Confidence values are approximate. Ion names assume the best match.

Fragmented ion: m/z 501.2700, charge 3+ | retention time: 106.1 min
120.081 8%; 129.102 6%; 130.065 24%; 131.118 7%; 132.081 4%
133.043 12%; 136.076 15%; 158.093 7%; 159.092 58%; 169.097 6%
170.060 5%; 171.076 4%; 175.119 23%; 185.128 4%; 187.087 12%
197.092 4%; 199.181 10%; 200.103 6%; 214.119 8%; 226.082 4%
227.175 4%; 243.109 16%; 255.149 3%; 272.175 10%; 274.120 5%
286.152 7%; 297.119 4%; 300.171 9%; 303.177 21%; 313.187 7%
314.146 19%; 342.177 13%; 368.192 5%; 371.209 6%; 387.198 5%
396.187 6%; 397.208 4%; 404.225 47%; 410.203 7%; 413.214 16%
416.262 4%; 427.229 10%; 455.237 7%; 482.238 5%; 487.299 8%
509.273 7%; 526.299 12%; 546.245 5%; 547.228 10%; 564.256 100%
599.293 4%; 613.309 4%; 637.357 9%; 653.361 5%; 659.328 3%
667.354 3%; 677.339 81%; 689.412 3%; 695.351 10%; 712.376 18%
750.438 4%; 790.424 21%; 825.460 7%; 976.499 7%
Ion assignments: C(cam) immonium 133.043, y1-NH3+ 158.093, W immonium 159.092, y1+ 175.119, int AI 185.128, b2-NH3+ 197.092, int LL-CO 199.181, int QA 200.103, b2+ 214.119, int LL 227.175, int NQ 243.109, int IW-CO 272.175, y5-NH3++ 274.120, y3-NH3+ 286.152, int IW 300.171, y3+ 303.177, int QAI 313.187, int NQA 314.146, b3+ 342.177, int AIW 371.209, y4-NH3+ 387.198, b4-NH3+ 396.187, y4+ 404.225, b4+ 413.214, int NQAI 427.229, b5-NH3+ 509.273, b5+ 526.299, y5-H2O+ 546.245, y5-NH3+ 547.228, y5+ 564.256, y6-H2O+ 659.328, y6+ 677.339, b6-NH3+ 695.351, b6+ 712.376, y7+ 790.424, b7+ 825.460, y8+ 976.499
Potential peptides:
1. VNQAIWLLC[Carbamidomethyl]TGAR (prob. 0.99)
Modified residues: carbamidomethylation on C9 | Molecular formula: C66H108N20O18S | Calculated mass: 1500.7871 Da | Precursor mass error: +0.7 ppm | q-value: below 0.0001 | Protein match: Small ribosomal subunit protein uS7 (rps5, A0A8C4GJR1) | Residues: 152-164 | Observed mass: 1500.788 Da

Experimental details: The sample under study is from Dicentrarchus labrax. The sample: material: liver; time: 85 days of feeding. Proteins were proteolysed with trypsin. Recorded on Q Exactive.